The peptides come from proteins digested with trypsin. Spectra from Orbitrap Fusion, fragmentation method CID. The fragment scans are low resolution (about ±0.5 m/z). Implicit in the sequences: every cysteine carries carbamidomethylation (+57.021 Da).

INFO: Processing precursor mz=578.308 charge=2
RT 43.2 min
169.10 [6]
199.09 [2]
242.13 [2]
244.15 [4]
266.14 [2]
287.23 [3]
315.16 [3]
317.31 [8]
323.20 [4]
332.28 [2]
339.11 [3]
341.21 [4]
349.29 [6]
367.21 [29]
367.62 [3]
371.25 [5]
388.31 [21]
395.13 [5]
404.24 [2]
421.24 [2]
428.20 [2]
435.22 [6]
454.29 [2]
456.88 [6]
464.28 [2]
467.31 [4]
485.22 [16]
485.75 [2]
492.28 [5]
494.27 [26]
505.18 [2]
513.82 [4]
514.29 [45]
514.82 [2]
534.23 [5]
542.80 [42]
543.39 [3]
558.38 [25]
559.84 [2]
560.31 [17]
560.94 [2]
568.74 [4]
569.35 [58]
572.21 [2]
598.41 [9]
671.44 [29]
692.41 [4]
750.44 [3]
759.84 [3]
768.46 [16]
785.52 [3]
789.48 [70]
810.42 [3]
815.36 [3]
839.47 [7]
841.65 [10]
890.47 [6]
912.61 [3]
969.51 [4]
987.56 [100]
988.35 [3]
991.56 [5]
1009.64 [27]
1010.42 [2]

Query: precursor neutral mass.
Subtract 1.00728 from the m/z and multiply the result by 2: 1154.601 Da.

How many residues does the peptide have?
Number of residues: 11.

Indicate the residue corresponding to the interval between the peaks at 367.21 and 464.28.
Spacing 97.07 -> proline (P), residue mass 97.05.

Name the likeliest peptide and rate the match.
{"APPTPGTYPVR": "firm, 99%"}

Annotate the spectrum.
b2 169.10
b3 266.14
b4-H2O 349.29
b4 367.21
y3 371.25
b5 464.28
y9-H2O^2 485.22
y9^2 494.27
y4 534.23
y10^2 542.80
precursor-H2O^2 569.35
y6 692.41
b8 785.52
y7 789.48
y8 890.47
y9-H2O 969.51
y9 987.56

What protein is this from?
SEC63 domain-containing protein (AB1Y20_009660, A0AB34K2R6), residues 318 to 328.

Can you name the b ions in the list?
b2, b3, b4, b5 and b8.